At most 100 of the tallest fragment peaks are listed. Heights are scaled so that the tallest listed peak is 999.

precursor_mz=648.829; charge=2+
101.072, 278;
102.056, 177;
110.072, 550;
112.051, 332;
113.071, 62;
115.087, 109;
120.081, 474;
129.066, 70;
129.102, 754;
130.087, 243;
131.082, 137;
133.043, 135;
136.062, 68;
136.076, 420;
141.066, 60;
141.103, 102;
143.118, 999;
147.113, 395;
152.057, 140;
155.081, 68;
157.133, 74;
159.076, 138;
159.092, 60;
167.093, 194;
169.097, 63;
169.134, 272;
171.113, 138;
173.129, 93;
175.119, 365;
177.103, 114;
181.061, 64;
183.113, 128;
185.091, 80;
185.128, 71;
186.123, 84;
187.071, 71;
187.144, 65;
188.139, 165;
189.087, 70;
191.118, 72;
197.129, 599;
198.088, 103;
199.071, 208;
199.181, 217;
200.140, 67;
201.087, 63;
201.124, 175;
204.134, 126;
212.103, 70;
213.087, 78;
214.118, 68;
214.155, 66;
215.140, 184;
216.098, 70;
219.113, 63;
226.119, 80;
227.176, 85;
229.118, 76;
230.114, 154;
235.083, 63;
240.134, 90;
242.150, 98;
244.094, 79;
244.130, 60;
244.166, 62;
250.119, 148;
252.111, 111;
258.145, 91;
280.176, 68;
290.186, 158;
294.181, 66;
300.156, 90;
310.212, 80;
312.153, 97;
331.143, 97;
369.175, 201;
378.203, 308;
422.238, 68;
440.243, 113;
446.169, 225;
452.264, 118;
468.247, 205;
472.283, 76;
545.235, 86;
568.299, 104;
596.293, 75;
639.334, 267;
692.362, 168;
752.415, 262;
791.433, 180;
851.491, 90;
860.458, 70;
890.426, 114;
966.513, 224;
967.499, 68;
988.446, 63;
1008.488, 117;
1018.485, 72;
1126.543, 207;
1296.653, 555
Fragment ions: 101.072 -> imm Q, 110.072 -> imm H, 133.043 -> imm C(cam), 143.118 -> a(1), 171.113 -> b(1), 175.119 -> y(1), 331.143 -> b(2), 440.243 -> y(4), 446.169 -> b(3), 545.235 -> b(4), 568.299 -> y(5), 639.334 -> y(6), 752.415 -> y(7), 851.491 -> y(8), 966.513 -> y(9), 1126.543 -> y(10), 1296.653 -> precursor
Peptide matches:
- (+57.02)-LC(+57.02)DVLAQAGHR: high
Modifications: carbamidomethylation on the N-terminus and carbamidomethylation on C2; Calculated monoisotopic mass: 1295.6405 Da; Taxon: Mus musculus; Precursor neutral mass: 1295.643 Da; Residues whose order the peaks leave open: A8-H10

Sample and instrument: Species sampled: Mus musculus. Sample conditions: strain: NOD; material: pancreatic islets. The sample was digested using trypsin. Instrument of acquisition: timsTOF. Fragment peaks have been charge-reduced to 1+ wherever their charge could be determined.